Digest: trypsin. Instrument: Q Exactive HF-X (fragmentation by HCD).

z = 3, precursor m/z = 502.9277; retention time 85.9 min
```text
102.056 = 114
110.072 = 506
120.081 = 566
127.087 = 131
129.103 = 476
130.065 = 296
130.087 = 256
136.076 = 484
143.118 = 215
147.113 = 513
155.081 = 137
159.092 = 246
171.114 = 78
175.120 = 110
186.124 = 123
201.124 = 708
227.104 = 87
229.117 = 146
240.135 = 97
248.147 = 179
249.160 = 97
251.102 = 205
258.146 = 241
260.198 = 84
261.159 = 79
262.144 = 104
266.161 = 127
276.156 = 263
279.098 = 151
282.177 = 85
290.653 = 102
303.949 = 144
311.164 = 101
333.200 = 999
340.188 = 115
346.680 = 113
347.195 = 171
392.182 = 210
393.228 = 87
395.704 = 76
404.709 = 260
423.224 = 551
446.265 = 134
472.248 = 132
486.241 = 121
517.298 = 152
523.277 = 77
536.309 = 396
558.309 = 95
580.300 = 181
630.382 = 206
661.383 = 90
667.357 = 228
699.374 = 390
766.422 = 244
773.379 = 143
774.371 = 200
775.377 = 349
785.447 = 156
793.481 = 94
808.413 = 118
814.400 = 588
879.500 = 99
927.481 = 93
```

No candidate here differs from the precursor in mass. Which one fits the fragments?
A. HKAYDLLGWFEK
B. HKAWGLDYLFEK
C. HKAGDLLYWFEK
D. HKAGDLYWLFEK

Pick B, HKAWGLDYLFEK.

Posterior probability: 90%
Peak labels: 147.113 is y1, 276.156 is y2, 423.224 is y3, 536.309 is y4, 699.374 is y5, 814.400 is y6, 927.481 is y7, 266.161 is b2, 523.277 is b4, 262.144 is b4++, 580.300 is b5, 290.653 is b5++, 347.195 is b6++, 808.413 is b7, 404.709 is b7++, 486.241 is b8++, 129.103 is y1-H2O, 130.087 is y1-NH3, 258.146 is y2-H2O, 395.704 is b7-H2O++, 143.118 is int. GL-CO, 171.114 is int. GL, 201.124 is int. LD-CO, 229.117 is int. LD, 251.102 is int. DY-CO, 261.159 is int. LF, 279.098 is int. DY, 392.182 is int. LDY, 102.056 is E immonium, 110.072 is H immonium, 120.081 is F immonium, 136.076 is Y immonium, 159.092 is W immonium